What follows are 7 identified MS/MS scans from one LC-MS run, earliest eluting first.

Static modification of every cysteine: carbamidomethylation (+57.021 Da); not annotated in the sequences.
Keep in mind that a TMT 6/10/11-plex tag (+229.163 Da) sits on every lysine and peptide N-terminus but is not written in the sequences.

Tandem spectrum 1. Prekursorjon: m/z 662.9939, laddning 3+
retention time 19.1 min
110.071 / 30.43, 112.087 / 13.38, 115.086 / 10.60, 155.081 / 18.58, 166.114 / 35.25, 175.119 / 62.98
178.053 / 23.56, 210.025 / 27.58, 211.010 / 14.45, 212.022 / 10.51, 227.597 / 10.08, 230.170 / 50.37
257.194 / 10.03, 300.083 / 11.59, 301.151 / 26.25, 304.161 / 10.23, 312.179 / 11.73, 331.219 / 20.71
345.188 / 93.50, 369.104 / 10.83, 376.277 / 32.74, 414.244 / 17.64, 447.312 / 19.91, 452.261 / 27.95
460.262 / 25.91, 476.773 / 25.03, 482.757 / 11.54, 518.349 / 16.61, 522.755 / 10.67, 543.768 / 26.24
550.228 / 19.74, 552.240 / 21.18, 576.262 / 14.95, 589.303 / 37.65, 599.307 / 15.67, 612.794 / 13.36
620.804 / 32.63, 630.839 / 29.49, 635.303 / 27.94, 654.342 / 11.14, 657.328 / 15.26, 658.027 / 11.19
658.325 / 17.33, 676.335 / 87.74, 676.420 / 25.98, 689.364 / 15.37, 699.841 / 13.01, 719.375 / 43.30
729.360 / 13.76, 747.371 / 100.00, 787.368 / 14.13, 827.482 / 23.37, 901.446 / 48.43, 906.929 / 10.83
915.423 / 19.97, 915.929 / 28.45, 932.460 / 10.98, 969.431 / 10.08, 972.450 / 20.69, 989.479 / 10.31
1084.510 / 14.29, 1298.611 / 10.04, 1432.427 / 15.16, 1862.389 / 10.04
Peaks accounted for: [(175.119, "y1 +R"), (166.114, "y2^2 +R"), (689.364, "y6"), (345.188, "y6^2"), (932.460, "y9 +GAD"), (989.479, "y10 +G"), (543.768, "y11^2 +P"), (620.804, "y13^2 +PG"), (699.841, "y15^2 +SA"), (331.219, "b1 +T"), (460.262, "b2 +E"), (589.303, "b3 +E"), (676.335, "b4 +S"), (747.371, "b5 +A"), (901.446, "b7 +PG"), (1298.611, "b12"), (906.929, "b17^2"), (787.368, "y7-NH3"), (915.423, "y9-NH3"), (972.450, "y10-NH3"), (658.325, "b4-H2O"), (729.360, "b5-H2O"), (719.375, "a5"), (155.081, "internal PG"), (112.087, "immonium R-NH3"), (230.170, "whole tag")]
Top candidate: TEESAPGPGGADAASERR 0.99
Precursor error: -0.3 ppm; Intensity explained: 56%; Backbone bonds with an ion: 11 of 17; Protein: Multidrug and toxin extrusion protein 1 (Slc47a1, Q8K0H1); Precursor neutral mass: 1985.960 Da

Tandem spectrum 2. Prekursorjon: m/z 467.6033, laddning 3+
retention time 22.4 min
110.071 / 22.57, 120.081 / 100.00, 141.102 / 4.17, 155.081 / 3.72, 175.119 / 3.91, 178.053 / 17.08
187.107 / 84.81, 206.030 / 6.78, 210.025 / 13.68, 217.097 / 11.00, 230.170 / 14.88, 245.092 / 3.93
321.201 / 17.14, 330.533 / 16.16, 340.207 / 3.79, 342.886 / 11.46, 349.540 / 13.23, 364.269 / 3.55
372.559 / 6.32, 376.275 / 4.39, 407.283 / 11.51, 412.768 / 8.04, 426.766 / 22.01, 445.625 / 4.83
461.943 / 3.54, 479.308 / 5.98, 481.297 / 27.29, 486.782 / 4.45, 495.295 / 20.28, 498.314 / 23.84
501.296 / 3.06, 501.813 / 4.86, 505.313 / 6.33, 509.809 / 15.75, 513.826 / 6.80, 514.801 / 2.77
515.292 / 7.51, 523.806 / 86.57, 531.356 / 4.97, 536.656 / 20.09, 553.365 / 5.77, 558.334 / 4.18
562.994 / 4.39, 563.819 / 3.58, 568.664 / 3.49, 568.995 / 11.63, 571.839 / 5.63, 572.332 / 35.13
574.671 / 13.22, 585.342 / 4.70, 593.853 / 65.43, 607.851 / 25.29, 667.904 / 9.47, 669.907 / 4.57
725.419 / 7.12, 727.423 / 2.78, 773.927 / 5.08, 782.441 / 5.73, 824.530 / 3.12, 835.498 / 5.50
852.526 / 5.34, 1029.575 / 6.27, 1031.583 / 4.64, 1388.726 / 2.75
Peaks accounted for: [(187.107, "y2 +PA"), (852.526, "b6"), (426.766, "b6^2"), (495.295, "b7^2 +H"), (523.806, "b8^2 +G"), (572.332, "b9^2 +P"), (607.851, "b10^2 +A"), (553.365, "b3-NH3"), (835.498, "b6-NH3"), (486.782, "b7-NH3^2"), (1029.575, "b8-NH3"), (514.801, "b8-H2O^2"), (515.292, "b8-NH3^2"), (563.819, "b9-NH3^2"), (824.530, "a6"), (110.071, "immonium H"), (230.170, "whole tag")]
Top candidate: ALRPGQHGPAPA 0.90
Precursor error: -0.5 ppm; Intensity explained: 40%; Backbone bonds with an ion: 5 of 11; Protein: 11-beta-hydroxysteroid dehydrogenase type 2 (Hsd11b2, P51661); Precursor neutral mass: 1399.788 Da

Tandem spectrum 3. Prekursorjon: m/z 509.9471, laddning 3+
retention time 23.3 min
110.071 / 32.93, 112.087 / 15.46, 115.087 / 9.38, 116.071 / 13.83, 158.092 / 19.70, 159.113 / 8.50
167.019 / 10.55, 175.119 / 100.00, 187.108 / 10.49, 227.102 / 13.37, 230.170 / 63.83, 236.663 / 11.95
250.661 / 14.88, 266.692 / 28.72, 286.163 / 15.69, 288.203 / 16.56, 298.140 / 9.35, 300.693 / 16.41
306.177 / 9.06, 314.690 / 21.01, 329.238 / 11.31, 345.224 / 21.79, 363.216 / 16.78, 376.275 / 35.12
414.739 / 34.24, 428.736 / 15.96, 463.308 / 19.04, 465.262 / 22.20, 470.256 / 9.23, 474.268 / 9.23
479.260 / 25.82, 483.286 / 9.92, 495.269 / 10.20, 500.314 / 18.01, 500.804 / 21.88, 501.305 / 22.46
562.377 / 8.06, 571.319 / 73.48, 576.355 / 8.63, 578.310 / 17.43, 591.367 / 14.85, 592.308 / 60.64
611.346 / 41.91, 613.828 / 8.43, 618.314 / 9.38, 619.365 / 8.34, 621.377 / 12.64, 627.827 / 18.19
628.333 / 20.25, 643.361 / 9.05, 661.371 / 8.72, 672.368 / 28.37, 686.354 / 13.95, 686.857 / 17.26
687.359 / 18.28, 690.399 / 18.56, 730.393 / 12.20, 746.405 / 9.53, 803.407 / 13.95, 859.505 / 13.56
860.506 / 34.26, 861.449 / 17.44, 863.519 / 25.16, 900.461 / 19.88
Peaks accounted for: [(175.119, "y1 +R"), (345.224, "y3 +AV"), (474.268, "y4 +E"), (571.319, "y5 +P"), (286.163, "y5^2"), (672.368, "y6 +T"), (803.407, "y7 +M"), (900.461, "y8 +P"), (500.314, "b2 +RN"), (250.661, "b2^2"), (314.690, "b3^2 +Q"), (363.216, "b4^2 +P"), (428.736, "b5^2 +M"), (479.260, "b6^2 +T"), (592.308, "b8^2 +PE"), (627.827, "b9^2 +A"), (158.092, "y1-NH3"), (483.286, "b2-NH3"), (611.346, "b3-NH3"), (306.177, "b3-NH3^2"), (470.256, "b6-H2O^2"), (227.102, "internal PE"), (298.140, "internal PEA"), (112.087, "immonium R-NH3"), (230.170, "whole tag"), (628.333, "b9^2 13C")]
Top candidate: RNQPMTPEAVR 0.99
Precursor error: +0.3 ppm; Intensity explained: 52%; Backbone bonds with an ion: 9 of 10; Protein: Peroxisomal multifunctional enzyme type 2 (Hsd17b4, P51660); Precursor neutral mass: 1526.819 Da

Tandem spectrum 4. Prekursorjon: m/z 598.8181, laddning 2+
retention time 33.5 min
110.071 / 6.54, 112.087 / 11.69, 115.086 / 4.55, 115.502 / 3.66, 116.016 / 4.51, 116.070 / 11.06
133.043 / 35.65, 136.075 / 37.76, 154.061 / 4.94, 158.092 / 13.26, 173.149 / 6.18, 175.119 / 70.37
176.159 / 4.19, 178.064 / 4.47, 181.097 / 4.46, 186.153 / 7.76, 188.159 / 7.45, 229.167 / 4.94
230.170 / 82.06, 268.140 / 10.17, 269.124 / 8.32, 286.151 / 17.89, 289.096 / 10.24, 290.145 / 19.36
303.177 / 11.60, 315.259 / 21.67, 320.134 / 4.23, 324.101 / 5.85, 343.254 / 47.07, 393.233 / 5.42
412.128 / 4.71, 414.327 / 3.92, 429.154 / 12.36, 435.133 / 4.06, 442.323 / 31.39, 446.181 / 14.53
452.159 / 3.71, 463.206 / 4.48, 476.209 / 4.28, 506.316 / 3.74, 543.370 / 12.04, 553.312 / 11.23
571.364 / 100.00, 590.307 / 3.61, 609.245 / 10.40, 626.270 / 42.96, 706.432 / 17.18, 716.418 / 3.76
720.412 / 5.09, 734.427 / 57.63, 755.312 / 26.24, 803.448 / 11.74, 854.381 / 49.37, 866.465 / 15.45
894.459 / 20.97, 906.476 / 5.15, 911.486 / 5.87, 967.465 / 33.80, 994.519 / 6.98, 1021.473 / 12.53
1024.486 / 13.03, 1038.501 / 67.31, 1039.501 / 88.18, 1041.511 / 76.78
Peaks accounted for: [(175.119, "y1 +R"), (303.177, "y2 +Q"), (463.206, "y3 +C"), (626.270, "y4 +Y"), (755.312, "y5 +E"), (854.381, "y6 +V"), (343.254, "b1 +L"), (442.323, "b2 +V"), (571.364, "b3 +E"), (734.427, "b4 +Y"), (894.459, "b5 +C"), (158.092, "y1-NH3"), (286.151, "y2-NH3"), (446.181, "y3-NH3"), (609.245, "y4-NH3"), (716.418, "b4-H2O"), (315.259, "a1"), (414.327, "a2"), (543.370, "a3"), (706.432, "a4"), (866.465, "a5"), (590.307, "precursor-NH3^2"), (289.096, "internal CQ"), (324.101, "internal YC"), (452.159, "internal YCQ"), (112.087, "immonium R-NH3"), (133.043, "immonium C(cam)"), (136.075, "immonium Y"), (230.170, "whole tag")]
Top candidate: LVEYCQR 0.99
Precursor error: -0.5 ppm; Intensity explained: 62%; Backbone bonds with an ion: 6 of 6; Protein: Cytosolic 10-formyltetrahydrofolate dehydrogenase (Aldh1l1, Q8R0Y6); Precursor neutral mass: 1195.622 Da

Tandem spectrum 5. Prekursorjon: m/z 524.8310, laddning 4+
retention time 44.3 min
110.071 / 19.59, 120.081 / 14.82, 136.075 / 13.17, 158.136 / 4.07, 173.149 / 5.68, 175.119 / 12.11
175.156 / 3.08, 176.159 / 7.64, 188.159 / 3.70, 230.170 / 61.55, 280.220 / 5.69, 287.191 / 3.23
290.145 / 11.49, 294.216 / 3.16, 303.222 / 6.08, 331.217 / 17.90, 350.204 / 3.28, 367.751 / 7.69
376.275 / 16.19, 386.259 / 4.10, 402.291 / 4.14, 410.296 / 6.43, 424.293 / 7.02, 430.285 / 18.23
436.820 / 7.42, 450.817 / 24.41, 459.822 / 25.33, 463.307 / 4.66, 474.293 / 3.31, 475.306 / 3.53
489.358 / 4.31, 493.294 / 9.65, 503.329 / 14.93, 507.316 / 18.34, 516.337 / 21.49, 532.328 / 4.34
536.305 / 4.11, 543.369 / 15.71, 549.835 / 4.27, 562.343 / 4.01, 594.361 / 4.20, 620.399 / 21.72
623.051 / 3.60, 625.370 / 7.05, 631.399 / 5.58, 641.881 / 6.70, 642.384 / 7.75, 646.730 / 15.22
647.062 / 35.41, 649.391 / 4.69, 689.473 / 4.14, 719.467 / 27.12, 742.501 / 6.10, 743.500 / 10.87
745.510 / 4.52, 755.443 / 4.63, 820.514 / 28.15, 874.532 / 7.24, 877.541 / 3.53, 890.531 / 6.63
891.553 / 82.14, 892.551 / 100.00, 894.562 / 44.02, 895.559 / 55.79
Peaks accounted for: [(376.275, "y1 +K"), (475.306, "y4^2 +SEK"), (532.328, "y5^2 +N"), (625.370, "y6^2 +W"), (755.443, "y8^2 +FI"), (294.216, "b1^2 +K"), (367.751, "b2^2 +F"), (424.293, "b3^2 +I"), (120.081, "immonium F"), (230.170, "whole tag")]
Top candidate: KFIWNSEKK 0.90
Precursor error: -0.8 ppm; Intensity explained: 14%; Backbone bonds with an ion: 6 of 8; Protein: Sodium/potassium-transporting ATPase subunit beta-1 (Atp1b1, P14094); Precursor neutral mass: 2095.295 Da

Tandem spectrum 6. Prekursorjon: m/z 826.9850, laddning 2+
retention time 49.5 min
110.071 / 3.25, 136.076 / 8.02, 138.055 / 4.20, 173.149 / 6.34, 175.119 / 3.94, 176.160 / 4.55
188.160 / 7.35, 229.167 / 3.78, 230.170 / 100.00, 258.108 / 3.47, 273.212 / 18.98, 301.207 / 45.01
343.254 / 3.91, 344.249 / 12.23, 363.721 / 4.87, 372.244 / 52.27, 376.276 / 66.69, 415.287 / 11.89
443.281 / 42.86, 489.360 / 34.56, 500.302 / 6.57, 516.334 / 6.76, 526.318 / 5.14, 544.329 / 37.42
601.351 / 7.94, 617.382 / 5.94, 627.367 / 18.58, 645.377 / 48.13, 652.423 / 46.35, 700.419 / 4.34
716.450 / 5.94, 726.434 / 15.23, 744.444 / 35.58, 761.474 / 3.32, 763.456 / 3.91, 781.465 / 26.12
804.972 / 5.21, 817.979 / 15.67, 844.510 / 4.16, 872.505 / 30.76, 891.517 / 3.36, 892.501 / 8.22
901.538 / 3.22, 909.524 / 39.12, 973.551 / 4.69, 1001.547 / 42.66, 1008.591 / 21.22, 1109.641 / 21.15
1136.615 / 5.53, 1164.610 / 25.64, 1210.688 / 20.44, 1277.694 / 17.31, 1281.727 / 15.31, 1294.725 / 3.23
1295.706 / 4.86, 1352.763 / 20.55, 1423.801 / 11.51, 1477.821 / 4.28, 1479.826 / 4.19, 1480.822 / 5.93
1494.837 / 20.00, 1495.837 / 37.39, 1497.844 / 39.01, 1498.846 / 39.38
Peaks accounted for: [(376.276, "y1 +K"), (489.360, "y2 +L"), (652.423, "y3 +Y"), (781.465, "y4 +E"), (909.524, "y5 +Q"), (1008.591, "y6 +V"), (1109.641, "y7 +T"), (1210.688, "y8 +T"), (1281.727, "y9 +A"), (1352.763, "y10 +A"), (301.207, "b1 +A"), (372.244, "b2 +A"), (443.281, "b3 +A"), (544.329, "b4 +T"), (645.377, "b5 +T"), (744.444, "b6 +V"), (872.505, "b7 +Q"), (1001.547, "b8 +E"), (1164.610, "b9 +Y"), (1277.694, "b10 +L"), (763.456, "y4-H2O"), (891.517, "y5-H2O"), (892.501, "y5-NH3"), (526.318, "b4-H2O"), (627.367, "b5-H2O"), (726.434, "b6-H2O"), (273.212, "a1"), (344.249, "a2"), (415.287, "a3"), (516.334, "a4"), (617.382, "a5"), (716.450, "a6"), (844.510, "a7"), (973.551, "a8"), (1136.615, "a9"), (817.979, "precursor-H2O^2"), (258.108, "internal QE"), (136.076, "immonium Y"), (230.170, "whole tag")]
Top candidate: AAATTVQEYLK 0.99
Precursor error: +0.2 ppm; Intensity explained: 80%; Backbone bonds with an ion: 10 of 10; Protein: Villin-1 (Vil1, Q62468); Precursor neutral mass: 1651.955 Da

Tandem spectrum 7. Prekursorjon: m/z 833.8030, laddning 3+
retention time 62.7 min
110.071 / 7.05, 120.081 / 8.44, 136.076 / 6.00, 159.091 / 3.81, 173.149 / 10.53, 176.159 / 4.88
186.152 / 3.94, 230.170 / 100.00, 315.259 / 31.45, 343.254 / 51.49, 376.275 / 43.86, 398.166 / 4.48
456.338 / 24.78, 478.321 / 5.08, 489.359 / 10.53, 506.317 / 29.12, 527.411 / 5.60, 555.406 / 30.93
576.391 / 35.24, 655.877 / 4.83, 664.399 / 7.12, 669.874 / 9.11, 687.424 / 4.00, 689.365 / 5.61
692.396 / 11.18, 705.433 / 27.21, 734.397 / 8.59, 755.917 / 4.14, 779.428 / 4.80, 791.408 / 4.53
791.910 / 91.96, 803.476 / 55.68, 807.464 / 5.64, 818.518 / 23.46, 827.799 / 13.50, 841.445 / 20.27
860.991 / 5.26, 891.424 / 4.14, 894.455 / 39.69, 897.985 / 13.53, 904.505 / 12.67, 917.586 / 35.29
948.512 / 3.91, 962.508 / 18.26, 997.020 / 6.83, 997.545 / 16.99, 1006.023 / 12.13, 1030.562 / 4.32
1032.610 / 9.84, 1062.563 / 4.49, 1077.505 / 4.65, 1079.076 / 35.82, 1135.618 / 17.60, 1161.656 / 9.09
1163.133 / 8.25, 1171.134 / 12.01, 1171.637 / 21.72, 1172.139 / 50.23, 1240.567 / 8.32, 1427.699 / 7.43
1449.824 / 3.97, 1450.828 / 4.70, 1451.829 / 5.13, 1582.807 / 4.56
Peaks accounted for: [(376.275, "y1 +K"), (489.359, "y2 +I"), (576.391, "y3 +S"), (705.433, "y4 +E"), (818.518, "y5 +I"), (917.586, "y6 +V"), (1032.610, "y7 +D"), (1161.656, "y8 +E"), (803.476, "y10^2 +SK"), (860.991, "y11^2 +D"), (904.505, "y12^2 +S"), (997.545, "y13^2 +W"), (1079.076, "y14^2 +Y"), (343.254, "b1 +I"), (506.317, "b2 +Y"), (692.396, "b3 +W"), (779.428, "b4 +S"), (894.455, "b5 +D"), (669.874, "b7^2 +SK"), (734.397, "b8^2 +E"), (1582.807, "b9 +D"), (791.910, "b9^2"), (841.445, "b10^2 +V"), (897.985, "b11^2 +I"), (962.508, "b12^2 +E"), (1006.023, "b13^2 +S"), (1062.563, "b14^2 +I"), (687.424, "y4-H2O"), (997.020, "b13-H2O^2"), (315.259, "a1"), (478.321, "a2"), (664.399, "a3"), (827.799, "precursor-H2O^3"), (689.365, "internal DSKE"), (136.076, "immonium Y"), (159.091, "immonium W"), (230.170, "whole tag")]
Top candidate: IYWSDSKEDVIESIK 0.99
Precursor error: -0.2 ppm; Intensity explained: 75%; Backbone bonds with an ion: 13 of 14; Protein: Low-density lipoprotein receptor-related protein 2 (Lrp2, A2ARV4); Precursor neutral mass: 2498.387 Da

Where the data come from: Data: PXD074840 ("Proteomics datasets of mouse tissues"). Taxonomy: Mus musculus. Recorded for this sample: strain: C57BL/6N; sex: male and female mixed in TMT set. For digestion, trypsin was used. Instrument used: Orbitrap Exploris 240. Fragmentation used: HCD.